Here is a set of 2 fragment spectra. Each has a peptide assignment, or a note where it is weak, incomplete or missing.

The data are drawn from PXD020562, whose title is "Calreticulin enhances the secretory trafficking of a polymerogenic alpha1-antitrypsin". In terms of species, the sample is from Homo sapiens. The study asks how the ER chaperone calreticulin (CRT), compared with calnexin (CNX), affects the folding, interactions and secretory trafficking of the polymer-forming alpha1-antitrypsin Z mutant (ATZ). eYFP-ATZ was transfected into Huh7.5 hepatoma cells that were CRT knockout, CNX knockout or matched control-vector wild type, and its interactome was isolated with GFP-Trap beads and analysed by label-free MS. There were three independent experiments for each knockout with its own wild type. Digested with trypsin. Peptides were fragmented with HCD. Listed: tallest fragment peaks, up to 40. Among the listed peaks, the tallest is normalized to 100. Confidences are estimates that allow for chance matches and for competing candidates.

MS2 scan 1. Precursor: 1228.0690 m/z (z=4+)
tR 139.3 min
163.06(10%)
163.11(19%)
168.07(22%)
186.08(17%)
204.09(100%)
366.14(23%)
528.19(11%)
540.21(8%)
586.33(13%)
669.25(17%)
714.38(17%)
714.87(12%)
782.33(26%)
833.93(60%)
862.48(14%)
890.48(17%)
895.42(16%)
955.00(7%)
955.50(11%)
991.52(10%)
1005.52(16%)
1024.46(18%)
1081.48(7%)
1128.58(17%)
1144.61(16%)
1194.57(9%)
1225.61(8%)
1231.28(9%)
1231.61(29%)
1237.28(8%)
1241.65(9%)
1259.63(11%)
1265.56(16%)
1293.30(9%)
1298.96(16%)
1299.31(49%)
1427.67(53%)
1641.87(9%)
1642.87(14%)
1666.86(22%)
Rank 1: ADTHDEILEGLNFN[Glycan:HexNAc2Hex5]LTEIPEAQIHEGFQELLR with an M+1 precursor
Confidence: 0.90
Fragment matches: ox HexNAc (204.09) | y14++ (833.93) | Y1+++ M+1 (1299.31) | Y0+++ M+1 (1231.61) | b7+ (782.33) | ox HexHexNAc (366.14) | ox HexNAc-2H2O (168.07) | y14+ (1666.86) | b9+ (1024.46) | b6+ (669.25) | ox HexNAc-H2O (186.08) | y9+ (1128.58) | y15++ (890.48) | y17++ (1005.52) | b8+ (895.42) | Y1+++ (1298.96) | y7+ (862.48) | ox Hex2HexNAc (528.19) | y16++ M+1 (955.50) | y8+ (991.52) | b11+ (1194.57) | Y0+++ (1231.28) | b5+ (540.21) | y16++ (955.00) | b10+ (1081.48)

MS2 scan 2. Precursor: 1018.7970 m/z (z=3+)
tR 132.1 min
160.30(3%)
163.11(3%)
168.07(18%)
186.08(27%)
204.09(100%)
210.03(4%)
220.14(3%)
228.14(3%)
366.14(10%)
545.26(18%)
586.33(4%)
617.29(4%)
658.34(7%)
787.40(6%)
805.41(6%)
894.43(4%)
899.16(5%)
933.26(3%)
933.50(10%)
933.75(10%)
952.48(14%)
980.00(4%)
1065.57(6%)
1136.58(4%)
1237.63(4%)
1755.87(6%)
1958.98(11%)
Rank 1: no confident match